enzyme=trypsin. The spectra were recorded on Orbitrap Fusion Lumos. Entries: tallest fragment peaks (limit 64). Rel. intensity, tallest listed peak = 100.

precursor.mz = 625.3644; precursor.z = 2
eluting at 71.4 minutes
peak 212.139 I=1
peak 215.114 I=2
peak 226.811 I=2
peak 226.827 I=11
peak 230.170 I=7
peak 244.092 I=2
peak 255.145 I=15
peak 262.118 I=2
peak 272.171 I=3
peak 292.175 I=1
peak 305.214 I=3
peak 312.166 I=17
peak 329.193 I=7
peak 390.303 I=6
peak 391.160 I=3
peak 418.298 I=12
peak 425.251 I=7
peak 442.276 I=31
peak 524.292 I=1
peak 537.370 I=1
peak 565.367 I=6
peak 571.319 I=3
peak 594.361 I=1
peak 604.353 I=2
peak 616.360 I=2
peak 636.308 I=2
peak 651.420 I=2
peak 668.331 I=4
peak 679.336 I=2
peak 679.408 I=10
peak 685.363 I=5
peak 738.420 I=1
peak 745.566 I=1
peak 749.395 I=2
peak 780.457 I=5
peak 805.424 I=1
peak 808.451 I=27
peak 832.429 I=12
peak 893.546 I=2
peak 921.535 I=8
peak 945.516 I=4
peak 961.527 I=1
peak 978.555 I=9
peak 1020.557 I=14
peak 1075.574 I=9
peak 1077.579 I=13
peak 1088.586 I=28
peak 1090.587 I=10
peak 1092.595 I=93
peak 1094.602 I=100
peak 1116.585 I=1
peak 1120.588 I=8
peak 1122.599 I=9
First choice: (+304.21)-LFNELGPR (confident, 99%)
PTMs: a TMTpro tag on the N-terminus; Molecular formula: C51[13C]7H93N13[15N]2O15; Theoretical neutral mass: 1248.7151 Da; Error: -0.7 ppm; Matched intensity: 38%; Neutral mass: 1248.714 Da; Order not fixed by the main ion series: P7-R8
Annotation:
peak 212.139 I=1 "none"
peak 215.114 I=2 "none"
peak 226.811 I=2 "none"
peak 226.827 I=11 "none"
peak 230.170 I=7 "none"
peak 244.092 I=2 "none"
peak 255.145 I=15 "y2-NH3+"
peak 262.118 I=2 "none"
peak 272.171 I=3 "y2+"
peak 292.175 I=1 "none"
peak 305.214 I=3 "intact tag"
peak 312.166 I=17 "y3-NH3+"
peak 329.193 I=7 "y3+"
peak 390.303 I=6 "a1+"
peak 391.160 I=3 "FNE internal"
peak 418.298 I=12 "b1+"
peak 425.251 I=7 "y4-NH3+"
peak 442.276 I=31 "y4+"
peak 524.292 I=1 "none"
peak 537.370 I=1 "a2+"
peak 565.367 I=6 "b2+"
peak 571.319 I=3 "y5+"
peak 594.361 I=1 "none"
peak 604.353 I=2 "none"
peak 616.360 I=2 "precursor-H2O++"
peak 636.308 I=2 "none"
peak 651.420 I=2 "a3+"
peak 668.331 I=4 "y6-NH3+"
peak 679.336 I=2 "none"
peak 679.408 I=10 "b3+"
peak 685.363 I=5 "y6+"
peak 738.420 I=1 "none"
peak 745.566 I=1 "none"
peak 749.395 I=2 "none"
peak 780.457 I=5 "a4+"
peak 805.424 I=1 "none"
peak 808.451 I=27 "b4+"
peak 832.429 I=12 "y7+"
peak 893.546 I=2 "a5+"
peak 921.535 I=8 "b5+"
peak 945.516 I=4 "none"
peak 961.527 I=1 "b6-NH3+"
peak 978.555 I=9 "b6+"
peak 1020.557 I=14 "none"
peak 1075.574 I=9 "none"
peak 1077.579 I=13 "none"
peak 1088.586 I=28 "none"
peak 1090.587 I=10 "none"
peak 1092.595 I=93 "none"
peak 1094.602 I=100 "none"
peak 1116.585 I=1 "none"
peak 1120.588 I=8 "none"
peak 1122.599 I=9 "none"